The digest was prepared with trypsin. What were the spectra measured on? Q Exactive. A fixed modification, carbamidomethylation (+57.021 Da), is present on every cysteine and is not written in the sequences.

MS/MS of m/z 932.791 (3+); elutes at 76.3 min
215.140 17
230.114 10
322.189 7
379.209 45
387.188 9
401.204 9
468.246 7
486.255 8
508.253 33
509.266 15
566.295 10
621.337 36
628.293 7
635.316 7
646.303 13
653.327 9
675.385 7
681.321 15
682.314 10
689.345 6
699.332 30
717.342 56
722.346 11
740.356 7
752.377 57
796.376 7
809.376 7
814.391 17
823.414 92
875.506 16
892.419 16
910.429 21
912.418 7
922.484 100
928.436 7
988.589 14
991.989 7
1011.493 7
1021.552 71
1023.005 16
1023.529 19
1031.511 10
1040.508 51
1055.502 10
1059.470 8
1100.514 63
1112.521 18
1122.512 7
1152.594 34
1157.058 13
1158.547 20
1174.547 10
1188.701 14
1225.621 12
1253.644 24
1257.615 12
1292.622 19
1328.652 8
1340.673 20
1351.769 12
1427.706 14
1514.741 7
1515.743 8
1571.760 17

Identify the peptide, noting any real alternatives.
LTTQSDAPPGSGLGSSSTMVVAMLEGFR [99%]

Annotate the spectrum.
215.140 -> b2+, 230.114 -> internal-TQ, 322.189 -> y2+, 379.209 -> y3+, 508.253 -> y4+, 509.266 -> internal-PPGSGL, 621.337 -> y5+, 628.293 -> b6-H2O+, 646.303 -> b6+, 689.345 -> a7+, 699.332 -> b7-H2O+, 717.342 -> b7+, 752.377 -> y6+, 814.391 -> b8+, 823.414 -> y7+, 922.484 -> y8+, 991.989 -> y20++, 1021.552 -> y9+, 1031.511 -> y21-H2O++, 1040.508 -> y21++, 1055.502 -> b11+, 1112.521 -> b12+, 1152.594 -> y10+, 1253.644 -> y11+, 1340.673 -> y12+, 1427.706 -> y13+, 1514.741 -> y14+, 1515.743 -> y14+ isotope, 1571.760 -> y15+

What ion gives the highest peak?
The signal at m/z 922.484 corresponds to y8+, namely the last 8 residues (VAMLEGFR), charge 1+.

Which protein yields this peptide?
Dehydrogenase (GPY51_07130, A0A6L9JHI4), residues 102 to 129.

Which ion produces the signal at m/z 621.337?
That's y5+ at m/z 621.337, in other words the last 5 residues (LEGFR), charge 1+.